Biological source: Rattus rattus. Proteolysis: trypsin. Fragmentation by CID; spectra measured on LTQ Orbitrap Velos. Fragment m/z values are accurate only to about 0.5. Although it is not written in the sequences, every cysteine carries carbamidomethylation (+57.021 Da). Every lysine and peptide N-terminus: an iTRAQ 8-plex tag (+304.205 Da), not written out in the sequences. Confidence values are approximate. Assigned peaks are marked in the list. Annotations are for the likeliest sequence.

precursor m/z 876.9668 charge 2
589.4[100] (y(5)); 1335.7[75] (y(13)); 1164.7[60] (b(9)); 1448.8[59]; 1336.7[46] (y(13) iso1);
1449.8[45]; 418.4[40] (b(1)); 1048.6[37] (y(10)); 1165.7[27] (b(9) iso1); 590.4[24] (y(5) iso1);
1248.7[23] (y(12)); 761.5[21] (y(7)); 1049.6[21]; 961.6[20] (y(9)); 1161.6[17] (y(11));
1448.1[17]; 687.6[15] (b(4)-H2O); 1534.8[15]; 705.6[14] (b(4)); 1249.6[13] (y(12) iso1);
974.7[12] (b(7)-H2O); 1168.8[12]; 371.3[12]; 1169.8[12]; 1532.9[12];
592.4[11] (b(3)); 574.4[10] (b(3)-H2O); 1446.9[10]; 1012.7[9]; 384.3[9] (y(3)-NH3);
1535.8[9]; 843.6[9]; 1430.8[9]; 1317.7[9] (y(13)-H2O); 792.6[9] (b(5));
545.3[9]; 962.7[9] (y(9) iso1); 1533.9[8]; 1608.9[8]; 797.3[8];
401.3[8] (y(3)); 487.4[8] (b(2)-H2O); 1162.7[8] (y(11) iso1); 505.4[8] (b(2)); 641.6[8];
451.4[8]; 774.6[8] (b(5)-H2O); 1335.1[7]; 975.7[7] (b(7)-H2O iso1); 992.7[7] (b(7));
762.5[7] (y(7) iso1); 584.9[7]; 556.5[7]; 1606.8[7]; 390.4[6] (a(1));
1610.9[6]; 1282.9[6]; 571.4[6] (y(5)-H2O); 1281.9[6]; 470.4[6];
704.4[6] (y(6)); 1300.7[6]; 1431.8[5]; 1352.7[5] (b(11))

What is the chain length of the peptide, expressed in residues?
Its length is 14 residues.

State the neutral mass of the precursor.
The expression (m/z − 1.00728) × 2 evaluates to 1751.919 Da.

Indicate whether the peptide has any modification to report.
Nope.

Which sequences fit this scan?
LSSLSSLGDSTPER
Match confidence: 99%
Next best: none

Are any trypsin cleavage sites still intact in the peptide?
No site was missed.

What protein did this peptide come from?
Rho guanine nucleotide exchange factor 11 (Arhgef11, Q9ES67, Rattus norvegicus), residues 28 to 41.